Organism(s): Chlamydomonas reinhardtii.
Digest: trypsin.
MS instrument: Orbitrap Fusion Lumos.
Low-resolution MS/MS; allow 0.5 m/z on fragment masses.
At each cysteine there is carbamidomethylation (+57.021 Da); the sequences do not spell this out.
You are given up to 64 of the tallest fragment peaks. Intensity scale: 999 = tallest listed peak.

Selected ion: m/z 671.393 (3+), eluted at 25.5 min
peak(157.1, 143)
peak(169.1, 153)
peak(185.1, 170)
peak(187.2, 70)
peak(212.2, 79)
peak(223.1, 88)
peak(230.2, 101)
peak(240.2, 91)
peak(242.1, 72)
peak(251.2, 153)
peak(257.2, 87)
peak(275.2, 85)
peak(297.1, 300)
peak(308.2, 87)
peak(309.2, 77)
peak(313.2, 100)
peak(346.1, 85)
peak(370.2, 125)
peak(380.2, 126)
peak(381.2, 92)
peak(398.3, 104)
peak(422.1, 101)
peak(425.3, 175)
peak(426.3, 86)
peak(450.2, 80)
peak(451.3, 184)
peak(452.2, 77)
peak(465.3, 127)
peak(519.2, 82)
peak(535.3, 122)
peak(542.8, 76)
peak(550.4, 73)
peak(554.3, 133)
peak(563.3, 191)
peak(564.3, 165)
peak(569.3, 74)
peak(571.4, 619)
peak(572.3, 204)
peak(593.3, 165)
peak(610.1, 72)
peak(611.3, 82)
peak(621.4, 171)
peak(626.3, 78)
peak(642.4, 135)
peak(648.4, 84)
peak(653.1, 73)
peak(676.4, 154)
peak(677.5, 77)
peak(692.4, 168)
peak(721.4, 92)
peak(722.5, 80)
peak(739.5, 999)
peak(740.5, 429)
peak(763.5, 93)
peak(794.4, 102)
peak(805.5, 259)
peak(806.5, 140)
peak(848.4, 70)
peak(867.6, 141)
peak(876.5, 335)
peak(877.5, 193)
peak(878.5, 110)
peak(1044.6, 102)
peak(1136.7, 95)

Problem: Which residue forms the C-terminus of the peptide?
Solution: That is lysine (K).

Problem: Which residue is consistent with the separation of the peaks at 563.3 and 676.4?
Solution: They sit 113.1 apart, and that matches leucine or isoleucine (L/I) (residue mass 113.1).

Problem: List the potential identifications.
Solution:
#1 LAAGLHLEAPATKPAPAQKK (prob. 99%)

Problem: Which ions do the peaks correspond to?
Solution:
275.2 y2+
571.4 y5+
642.4 y6+
739.5 y7+
370.2 y7++
867.6 y8+
1136.7 y11+
569.3 y11++
794.4 y15++
610.1 y18+++
185.1 b2+
313.2 b4+
563.3 b6+
676.4 b7+
876.5 b9+
1044.6 b11+
257.2 y2-H2O+
157.1 a2+
398.3 a5+
648.4 a7+
721.4 b15++ or y7-H2O+
805.5 b8+ or b17++
572.3 y5+ M+1
677.5 b7+ M+1
740.5 y7+ M+1
877.5 b9+ M+1

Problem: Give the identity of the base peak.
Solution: m/z 739.5 is labelled y7+, which refers to the last 7 residues (PAPAQKK), charge 1+.

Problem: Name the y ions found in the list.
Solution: y2, y5, y6, y7, y8, y11, y15 and y18.

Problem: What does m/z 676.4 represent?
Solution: Ion: b7+. m/z: 676.4. Corresponds to the first 7 residues (LAAGLHL), charge 1+.

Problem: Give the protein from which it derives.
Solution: Ribosomal protein L19 (CHLRE_02g075700v5, A8IA18), residues 181 to 200.